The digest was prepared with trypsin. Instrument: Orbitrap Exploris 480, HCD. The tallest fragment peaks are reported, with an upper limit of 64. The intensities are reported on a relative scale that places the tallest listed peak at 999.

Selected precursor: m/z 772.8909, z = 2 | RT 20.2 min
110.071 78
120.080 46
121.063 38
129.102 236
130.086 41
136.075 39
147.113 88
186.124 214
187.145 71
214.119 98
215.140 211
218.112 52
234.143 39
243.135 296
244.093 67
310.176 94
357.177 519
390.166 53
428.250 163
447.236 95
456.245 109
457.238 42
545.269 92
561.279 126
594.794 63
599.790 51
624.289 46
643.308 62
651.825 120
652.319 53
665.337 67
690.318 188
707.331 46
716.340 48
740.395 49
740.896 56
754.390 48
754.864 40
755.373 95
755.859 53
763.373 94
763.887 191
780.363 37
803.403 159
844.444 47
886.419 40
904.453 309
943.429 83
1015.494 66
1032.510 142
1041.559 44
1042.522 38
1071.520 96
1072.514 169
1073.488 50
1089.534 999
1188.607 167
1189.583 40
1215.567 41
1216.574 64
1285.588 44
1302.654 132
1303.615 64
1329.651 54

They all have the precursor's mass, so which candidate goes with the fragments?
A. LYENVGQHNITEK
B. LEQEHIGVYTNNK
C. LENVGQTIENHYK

The answer is LENVGQTIENHYK, option C. Matched b and y ions stand at 2 for A, 5 for B and 17 for C.

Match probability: 99%
Annotation:
110.07 → imm(H)
129.10 → y1-H2O
130.09 → y1-NH3
136.08 → imm(Y)
147.11 → y1
186.12 → int NV-CO
214.12 → int NV
215.14 → a2
243.14 → b2
244.09 → int EN
310.18 → y2
357.18 → b3
428.25 → a4
447.24 → y3
456.25 → b4
545.27 → y9^2
561.28 → y4
643.31 → y11-NH3^2
651.83 → y11^2
690.32 → y5
716.34 → y12^2
763.89 → precursor-H2O^2
803.40 → y6
904.45 → y7
1015.49 → y8-NH3
1032.51 → y8
1071.52 → y9-H2O
1072.51 → y9-NH3
1089.53 → y9
1188.61 → y10
1302.65 → y11